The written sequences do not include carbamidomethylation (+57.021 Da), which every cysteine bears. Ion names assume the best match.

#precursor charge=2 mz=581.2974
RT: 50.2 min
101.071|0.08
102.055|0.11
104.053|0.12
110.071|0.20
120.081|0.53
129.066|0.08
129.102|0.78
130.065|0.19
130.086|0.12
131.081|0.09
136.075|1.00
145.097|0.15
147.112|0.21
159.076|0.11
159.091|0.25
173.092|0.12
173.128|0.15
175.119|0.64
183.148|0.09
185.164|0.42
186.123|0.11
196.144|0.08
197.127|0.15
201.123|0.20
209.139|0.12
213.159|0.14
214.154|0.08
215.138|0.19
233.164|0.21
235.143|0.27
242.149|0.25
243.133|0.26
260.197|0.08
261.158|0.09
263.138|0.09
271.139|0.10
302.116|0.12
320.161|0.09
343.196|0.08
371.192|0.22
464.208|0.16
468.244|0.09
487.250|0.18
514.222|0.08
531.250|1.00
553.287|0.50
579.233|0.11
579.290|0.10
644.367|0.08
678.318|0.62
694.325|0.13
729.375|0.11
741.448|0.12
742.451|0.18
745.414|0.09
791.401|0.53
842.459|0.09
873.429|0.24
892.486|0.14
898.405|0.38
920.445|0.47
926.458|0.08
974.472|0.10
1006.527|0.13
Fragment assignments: 175.119 y1; 531.250 y5; 678.318 y6; 791.401 y7; 920.445 y8; 129.066 b2; 242.149 b3; 371.192 b4; 514.222 y5-17; 101.071 a2; 214.154 a3; 343.196 a4; 487.250 internal-ELFP; 102.055 imm E; 120.081 imm F
Best candidate: GAIELFPGSDR, 99%
Chemical formula: C51H80N14O17
Error: -2.0 ppm
Bond coverage: 6 of 10
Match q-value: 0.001
Source protein: Uncharacterized protein LOC116296184 (LOC116296184, A0A6P8HXF8)
Location: 309-319
Stretches of unproven order: G1-A2, P7-D10

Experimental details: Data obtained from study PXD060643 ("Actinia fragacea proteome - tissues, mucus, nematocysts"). In terms of species, the sample is from Actinia fragacea. The digest was prepared with trypsin. The measurements were made on Q Exactive HF.